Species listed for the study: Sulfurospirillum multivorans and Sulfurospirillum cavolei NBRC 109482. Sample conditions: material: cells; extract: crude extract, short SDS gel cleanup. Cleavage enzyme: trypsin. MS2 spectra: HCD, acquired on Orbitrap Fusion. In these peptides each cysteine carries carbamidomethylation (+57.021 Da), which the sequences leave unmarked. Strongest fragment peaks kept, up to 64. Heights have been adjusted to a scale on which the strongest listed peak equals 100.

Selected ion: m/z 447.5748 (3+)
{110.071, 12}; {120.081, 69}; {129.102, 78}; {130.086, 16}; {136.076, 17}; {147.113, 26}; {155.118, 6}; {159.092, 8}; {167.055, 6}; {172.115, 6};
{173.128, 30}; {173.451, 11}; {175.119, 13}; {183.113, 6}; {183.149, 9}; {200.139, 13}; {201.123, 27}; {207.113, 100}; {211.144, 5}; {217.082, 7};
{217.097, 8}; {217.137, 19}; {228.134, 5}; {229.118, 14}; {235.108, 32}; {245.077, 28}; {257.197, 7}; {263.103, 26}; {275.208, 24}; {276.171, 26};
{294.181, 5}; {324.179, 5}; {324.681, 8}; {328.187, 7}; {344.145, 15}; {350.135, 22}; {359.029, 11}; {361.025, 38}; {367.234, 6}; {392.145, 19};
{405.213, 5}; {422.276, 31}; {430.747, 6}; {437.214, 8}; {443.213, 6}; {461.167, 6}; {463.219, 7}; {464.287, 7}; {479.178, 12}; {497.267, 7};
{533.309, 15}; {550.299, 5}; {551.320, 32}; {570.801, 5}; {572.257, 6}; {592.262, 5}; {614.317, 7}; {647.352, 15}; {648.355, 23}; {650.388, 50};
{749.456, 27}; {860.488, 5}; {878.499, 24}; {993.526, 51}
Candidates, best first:
#1 LSFDEVVEFKK: 99%
Bonds covered: 10 of 10
Source protein: NAD(P)H nitroreductase (SMUL_1365, A0AA86ANC7)
Measured neutral mass: 1339.703 Da
Matched peaks: 120.081 Imm-F, 129.102 y1-H2O, 130.086 y1-NH3, 147.113 y1, 173.128 a2, 183.113 b2-H2O, 201.123 b2, 207.113 int. SF-CO, 217.082 int. DE-CO, 217.097 int. SF-H2O, 229.118 int. EV, 235.108 int. SF, 245.077 int. DE, 257.197 y2-H2O, 263.103 int. FD, 275.208 y2, 276.171 int. FK, 328.187 int. EVV, 344.145 int. DEV, 350.135 int. SFD, 392.145 int. FDE, 405.213 int. EFK, 422.276 y3, 430.747 y7-H2O(2+), 443.213 int. DEVV, 463.219 b4, 479.178 int. SFDE, 497.267 y8(2+), 533.309 y4-H2O, 551.320 y4, 570.801 y9(2+), 592.262 b5, 614.317 y10(2+), 650.388 y5, 749.456 y6, 860.488 y7-H2O, 878.499 y7, 993.526 y8